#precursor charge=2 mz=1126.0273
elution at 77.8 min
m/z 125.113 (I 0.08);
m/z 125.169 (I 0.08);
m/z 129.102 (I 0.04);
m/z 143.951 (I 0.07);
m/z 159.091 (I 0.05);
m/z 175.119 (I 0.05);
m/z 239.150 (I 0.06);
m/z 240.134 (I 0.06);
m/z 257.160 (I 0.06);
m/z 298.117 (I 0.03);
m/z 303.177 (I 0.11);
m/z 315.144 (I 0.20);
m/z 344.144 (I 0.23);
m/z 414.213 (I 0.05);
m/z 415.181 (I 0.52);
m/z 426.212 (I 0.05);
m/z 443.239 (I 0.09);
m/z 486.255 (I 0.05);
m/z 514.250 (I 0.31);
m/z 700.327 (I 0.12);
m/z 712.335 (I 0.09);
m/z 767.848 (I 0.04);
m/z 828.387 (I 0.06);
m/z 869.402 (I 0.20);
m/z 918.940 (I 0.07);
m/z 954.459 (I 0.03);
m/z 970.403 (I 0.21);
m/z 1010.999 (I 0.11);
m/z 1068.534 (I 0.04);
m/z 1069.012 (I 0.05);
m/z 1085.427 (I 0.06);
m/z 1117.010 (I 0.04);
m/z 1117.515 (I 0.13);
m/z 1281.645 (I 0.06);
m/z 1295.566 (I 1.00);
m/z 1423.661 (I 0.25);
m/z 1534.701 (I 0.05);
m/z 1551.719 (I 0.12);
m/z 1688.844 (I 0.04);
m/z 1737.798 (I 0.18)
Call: DDLAVWQKPLDNTC(+57.02)YEQR
Certainty: 99%
Lower-ranked matches: nothing close
Modifications: carbamidomethylation on C14
Chemical formula: C97H147N27O33S
Precursor error: +1.1 ppm
Protein match: Methyltransferase (AXG93_3791s1070, A0A176WNM5)
Protein positions: 370-387
Taxon: Marchantia polymorpha
Observed mass: 2250.040 Da
Residues whose order the peaks leave open: P9-L10, N12-E16
Interpreted peaks:
* 159.091 = imm(W)
* 175.119 = y1
* 257.160 = int QK
* 303.177 = y2
* 315.144 = int WQ
* 344.144 = b3
* 414.213 = y3-H2O
* 415.181 = b4
* 443.239 = int WQK
* 486.255 = a5
* 514.250 = b5
* 700.327 = b6
* 712.335 = y11^2
* 767.848 = y12-NH3^2
* 828.387 = b7
* 869.402 = y13^2
* 918.940 = y14^2
* 954.459 = y15^2
* 970.403 = y7
* 1010.999 = y16^2
* 1085.427 = y8
* 1117.010 = parent-H2O^2
* 1117.515 = parent-NH3^2
* 1281.645 = b11
* 1295.566 = y10
* 1423.661 = y11
* 1534.701 = y12-NH3
* 1551.719 = y12
* 1737.798 = y13

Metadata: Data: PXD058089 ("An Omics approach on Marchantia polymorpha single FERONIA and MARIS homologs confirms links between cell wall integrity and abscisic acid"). The analysed material came from Marchantia polymorpha. Experimental condition: run type: fraction series; material: thallus with rhizoids; pooled conditions: Tak-1, Tak-2, Mpfer-1, Mpmri-1; extract: strong cation exchange fractionation; fraction: SCX fraction 6. The digestion used trypsin. Spectra from Q Exactive Plus, fragmentation method HCD.